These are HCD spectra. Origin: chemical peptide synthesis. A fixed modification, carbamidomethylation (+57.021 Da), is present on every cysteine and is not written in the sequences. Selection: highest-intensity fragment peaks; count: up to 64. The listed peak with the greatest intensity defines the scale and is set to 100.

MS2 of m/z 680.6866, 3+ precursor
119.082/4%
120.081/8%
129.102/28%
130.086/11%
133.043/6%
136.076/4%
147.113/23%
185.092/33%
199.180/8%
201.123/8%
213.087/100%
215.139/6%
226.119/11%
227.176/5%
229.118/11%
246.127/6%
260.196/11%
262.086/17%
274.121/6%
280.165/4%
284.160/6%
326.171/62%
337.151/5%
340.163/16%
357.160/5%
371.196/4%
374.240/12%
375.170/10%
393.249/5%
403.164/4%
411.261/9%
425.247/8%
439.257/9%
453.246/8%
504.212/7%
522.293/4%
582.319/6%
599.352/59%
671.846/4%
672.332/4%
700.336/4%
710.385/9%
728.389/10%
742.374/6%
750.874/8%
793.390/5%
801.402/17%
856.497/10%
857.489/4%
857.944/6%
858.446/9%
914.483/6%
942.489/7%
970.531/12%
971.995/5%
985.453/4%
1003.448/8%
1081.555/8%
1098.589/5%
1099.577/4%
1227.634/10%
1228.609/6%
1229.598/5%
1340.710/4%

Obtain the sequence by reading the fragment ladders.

The uncharged mass of the precursor at m/z 680.6866 (3+) is 2039.038 Da.

y series read C-terminus first; origin at water plus a proton (19.018):
y1 147.113: +128.095 = K
y2 260.196: +113.083 = L/I
y3 374.240: +114.044 = N
y5 599.352: +225.112 = maybe P + Q; order not shown
y6 728.389: +129.037 = E
y7 856.497: +128.108 = K
y8 970.531: +114.034 = N
y9 1098.589: +128.058 = Q
y10 1227.634: +129.045 = E
y11 1340.710: +113.076 = L/I
The whole peptide (MH+) lies 699.34 above the last y ion, matching a gap that this step does not resolve

b series read N-terminus first; origin at a proton (1.007):
b2 213.087: +212.080 = maybe D + P; order not shown
b3 326.171: +113.084 = L/I
b4 439.257: +113.086 = L/I
b6 700.336: +261.079 = maybe C(+57.02) + T, or M(+15.99) + N; order not shown

Sequence with mass gaps: {212.080}LL{261.079}LEQNKE{225.112}NLK. I and L are not distinguished.

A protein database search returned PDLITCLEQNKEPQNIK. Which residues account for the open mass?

Gap 212.080 -> PD (212.080)
Gap 261.079 -> TC(cam) (261.078)
Gap 225.112 -> PQ (225.111)
Whole peptide: calculated 2039.036 Da, measured 2039.038.

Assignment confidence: near certain
Peak assignments:
y1: 147.113
y2: 260.196
y3: 374.240
y5: 599.352
y6: 728.389
y7: 856.497
y8: 970.531
y9: 1098.589
y10: 1227.634
y11: 1340.710
y12^2: 750.874
y13^2: 801.402
y14^2: 857.944
y15^2: 914.483
y16^2: 971.995
b2: 213.087
b3: 326.171
b4: 439.257
b6: 700.336
y1-H2O: 129.102
y1-NH3: 130.086
y5-NH3: 582.319
y6-H2O: 710.385
y9-NH3: 1081.555
b5-H2O: 522.293
a2: 185.092
a4: 411.261
LI-CO internal: 199.180
DL-CO internal: 201.123
IT internal: 215.139
PQ internal: 226.119
LI internal: 227.176
DL internal: 229.118
CL-CO internal: 246.127
TC internal: 262.086
CL internal: 274.121
PQN internal: 340.163
ITC-H2O internal: 357.160
ITC internal: 375.170
CLE internal: 403.164
PQNI internal: 453.246
TCLE internal: 504.212
imm(C(cam)): 133.043
y14^2 iso1: 858.446